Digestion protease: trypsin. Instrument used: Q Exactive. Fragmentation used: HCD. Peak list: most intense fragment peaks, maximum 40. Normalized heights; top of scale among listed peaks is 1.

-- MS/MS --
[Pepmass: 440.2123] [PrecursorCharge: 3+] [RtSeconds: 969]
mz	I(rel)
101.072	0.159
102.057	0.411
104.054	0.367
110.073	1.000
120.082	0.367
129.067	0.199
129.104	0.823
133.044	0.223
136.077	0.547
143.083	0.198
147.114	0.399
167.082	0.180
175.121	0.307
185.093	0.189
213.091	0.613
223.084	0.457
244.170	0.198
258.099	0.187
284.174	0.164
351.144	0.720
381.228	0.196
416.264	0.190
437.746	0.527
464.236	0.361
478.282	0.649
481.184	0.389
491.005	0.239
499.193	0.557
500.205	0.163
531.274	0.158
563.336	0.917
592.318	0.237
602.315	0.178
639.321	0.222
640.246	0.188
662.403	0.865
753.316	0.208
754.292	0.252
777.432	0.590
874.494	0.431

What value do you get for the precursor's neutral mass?
(m/z − 1.00728) × 3 = 1317.615 Da.

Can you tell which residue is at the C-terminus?
K, that is, lysine.

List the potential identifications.
C(+57.02)PPGSPMNPPHK 99%

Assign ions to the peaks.
imm. M (104.054), imm. H (110.073), y1-H2O (129.104), a1 (133.044), y1 (147.114), y2 (284.174), y3 (381.228), y4 (478.282), b5-H2O (481.184), y10^2 (531.274), y5 (592.318)

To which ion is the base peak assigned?
m/z 110.073 corresponds to imm. H, i.e. the immonium ion of histidine.

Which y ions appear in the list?
y1, y2, y3, y4, y5 and y10.

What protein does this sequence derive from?
Endothelin-converting enzyme 1 (ECE1, P42892), residues 755 to 766.

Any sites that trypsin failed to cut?
No site was missed.